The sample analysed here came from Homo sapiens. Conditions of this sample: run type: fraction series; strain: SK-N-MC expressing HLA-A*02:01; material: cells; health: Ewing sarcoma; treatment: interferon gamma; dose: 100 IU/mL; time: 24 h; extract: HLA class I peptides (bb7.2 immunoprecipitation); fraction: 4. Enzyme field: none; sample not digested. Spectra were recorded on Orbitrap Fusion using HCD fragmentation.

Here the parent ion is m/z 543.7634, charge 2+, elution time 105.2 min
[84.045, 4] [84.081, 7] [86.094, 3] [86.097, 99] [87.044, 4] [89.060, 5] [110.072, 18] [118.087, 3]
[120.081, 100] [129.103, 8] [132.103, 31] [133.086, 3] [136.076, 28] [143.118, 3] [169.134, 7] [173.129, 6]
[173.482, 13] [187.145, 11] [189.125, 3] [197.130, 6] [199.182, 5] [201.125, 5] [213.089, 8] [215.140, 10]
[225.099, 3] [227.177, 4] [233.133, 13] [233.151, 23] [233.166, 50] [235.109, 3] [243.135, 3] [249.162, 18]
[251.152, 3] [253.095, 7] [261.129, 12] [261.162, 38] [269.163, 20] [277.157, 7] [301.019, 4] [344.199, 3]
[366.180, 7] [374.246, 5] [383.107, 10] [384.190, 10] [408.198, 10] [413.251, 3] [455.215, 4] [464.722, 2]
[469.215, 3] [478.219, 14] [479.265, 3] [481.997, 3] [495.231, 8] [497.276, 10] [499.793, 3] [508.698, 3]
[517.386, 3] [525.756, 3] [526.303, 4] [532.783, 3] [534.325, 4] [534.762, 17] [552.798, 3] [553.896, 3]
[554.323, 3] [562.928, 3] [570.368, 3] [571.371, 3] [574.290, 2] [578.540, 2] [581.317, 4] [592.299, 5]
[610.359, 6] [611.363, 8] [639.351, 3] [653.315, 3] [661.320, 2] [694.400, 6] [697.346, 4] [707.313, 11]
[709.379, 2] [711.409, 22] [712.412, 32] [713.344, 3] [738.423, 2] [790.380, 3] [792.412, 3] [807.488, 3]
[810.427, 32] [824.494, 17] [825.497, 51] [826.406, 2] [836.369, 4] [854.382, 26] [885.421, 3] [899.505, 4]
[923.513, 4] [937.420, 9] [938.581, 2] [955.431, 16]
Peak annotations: 86.10 [Imm-L/I], 120.08 [Imm-F], 132.10 [y1], 197.13 [b2-CH4SO], 215.14 [y2-H2O], 233.13 [a2], 233.15 [y2], 261.13 [b2], 344.20 [b3-CH4SO], 408.20 [b3], 495.23 [b4], 534.76 [parent-H2O++], 574.29 [y5-H2O], 592.30 [y5], 661.32 [y6-H2O], 707.31 [b6], 790.38 [b7-CH4SO], 826.41 [y7], 836.37 [b7-H2O], 854.38 [b7], 937.42 [b8-H2O], 955.43 [b8]
Candidates, best first:
1. M[+15.9949]LFSPDFTL	99%
Mods: oxidation on M1
Precursor error: +1.8 ppm
Bond coverage: 6 of 8
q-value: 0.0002
Protein: Fanconi-associated nuclease 1 (FAN1, Q9Y2M0)
Position in protein: 263-271
Stretches of unproven order: M1-L2, P5-D6
Likely also present: FLITILDHL/2 at m/z 542.82, with 261.16 [b2], 269.16 [y2], 374.25 [b3], 384.19 [y3], 497.28 [y4], 610.36 [y5], 711.41 [y6], 824.49 [y7]